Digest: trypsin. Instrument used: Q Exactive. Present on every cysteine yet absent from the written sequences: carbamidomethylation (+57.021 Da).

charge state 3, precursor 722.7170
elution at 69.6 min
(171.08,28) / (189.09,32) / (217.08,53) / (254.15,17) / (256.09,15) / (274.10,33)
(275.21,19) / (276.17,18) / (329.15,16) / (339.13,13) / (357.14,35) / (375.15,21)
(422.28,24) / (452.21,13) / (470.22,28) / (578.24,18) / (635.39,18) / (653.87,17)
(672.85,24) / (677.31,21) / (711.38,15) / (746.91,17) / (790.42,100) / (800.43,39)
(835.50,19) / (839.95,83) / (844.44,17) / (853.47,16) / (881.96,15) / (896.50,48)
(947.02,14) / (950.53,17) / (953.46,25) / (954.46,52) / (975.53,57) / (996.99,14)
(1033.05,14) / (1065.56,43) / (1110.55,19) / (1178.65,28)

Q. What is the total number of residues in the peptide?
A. 20 residues long.

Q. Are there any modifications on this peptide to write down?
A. No modifications to list.

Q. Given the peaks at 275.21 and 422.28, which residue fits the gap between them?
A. The spacing of 147.07 matches phenylalanine (F), whose residue mass is 147.07.

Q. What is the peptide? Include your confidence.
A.
* TDGTLVSADKIDDTVNVFKK (99%)

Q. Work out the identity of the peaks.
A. 275.21 y2, 422.28 y3, 635.39 y5, 835.50 y7, 950.53 y8, 1065.56 y9, 1178.65 y10, 653.87 y11++, 711.38 y12++, 746.91 y13++, 790.42 y14++, 839.95 y15++, 896.50 y16++, 947.02 y17++, 975.53 y18++, 1033.05 y19++, 217.08 b2, 274.10 b3, 375.15 b4, 256.09 b3-H2O, 357.14 b4-H2O, 470.22 b5-H2O, 189.09 a2, 276.17 int. FK